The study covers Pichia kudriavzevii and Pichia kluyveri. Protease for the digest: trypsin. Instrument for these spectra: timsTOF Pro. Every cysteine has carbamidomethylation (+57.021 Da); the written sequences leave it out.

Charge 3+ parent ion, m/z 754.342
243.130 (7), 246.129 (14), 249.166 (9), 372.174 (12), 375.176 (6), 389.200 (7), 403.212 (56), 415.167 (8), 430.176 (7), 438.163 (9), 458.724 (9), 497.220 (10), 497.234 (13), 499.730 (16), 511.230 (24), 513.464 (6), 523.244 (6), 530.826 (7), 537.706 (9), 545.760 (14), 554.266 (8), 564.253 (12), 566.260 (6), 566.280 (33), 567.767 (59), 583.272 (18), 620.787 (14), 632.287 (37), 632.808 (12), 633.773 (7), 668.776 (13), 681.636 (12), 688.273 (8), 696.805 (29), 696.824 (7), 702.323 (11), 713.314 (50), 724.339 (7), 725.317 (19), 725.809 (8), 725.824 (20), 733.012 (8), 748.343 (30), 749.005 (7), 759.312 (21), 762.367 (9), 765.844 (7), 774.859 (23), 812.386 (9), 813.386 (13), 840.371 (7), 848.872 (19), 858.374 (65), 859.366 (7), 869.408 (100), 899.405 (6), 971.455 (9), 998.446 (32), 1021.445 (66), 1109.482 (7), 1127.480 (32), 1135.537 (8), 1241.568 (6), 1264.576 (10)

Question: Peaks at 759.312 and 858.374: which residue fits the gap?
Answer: For a gap of 99.062, the match is valine (V), with residue mass 99.068.

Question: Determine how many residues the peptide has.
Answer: A total of 20 residues.

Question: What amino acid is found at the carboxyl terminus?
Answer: The residue is arginine (R).

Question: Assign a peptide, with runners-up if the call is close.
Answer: GDGAHSSFVYLEEGVM[+15.9949]YPMR (confidence 0.99)

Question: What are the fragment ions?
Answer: 869.408 is y7 | 1021.445 is b10 | 858.374 is b9 | 567.767 is b11^2 | 403.212 is y3 | 713.314 is y5 | 632.287 is b12^2 | 566.280 is y4 | 998.446 is y8 | 1127.480 is y9 | 748.343 is prec-H2O^3 | 696.805 is b13^2 | 511.230 is b10^2 | 774.859 is b15^2 | 759.312 is b8 | 725.824 is b14^2+i | 725.317 is b14^2 | 499.730 is y8^2 | 620.787 is y10^2 | 564.253 is y9^2 | 702.323 is y11^2 | 812.386 is y6 | 733.012 is prec-CH4SO^3 | 1109.482 is y9-H2O | 840.371 is b9-H2O | 765.844 is b15-H2O^2

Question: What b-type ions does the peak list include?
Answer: b8, b9, b10, b11, b12, b13, b14 and b15.

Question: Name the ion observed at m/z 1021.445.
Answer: The peak at m/z 1021.445 is assigned to b10, which represents the first 10 residues (GDGAHSSFVY), charge 1+.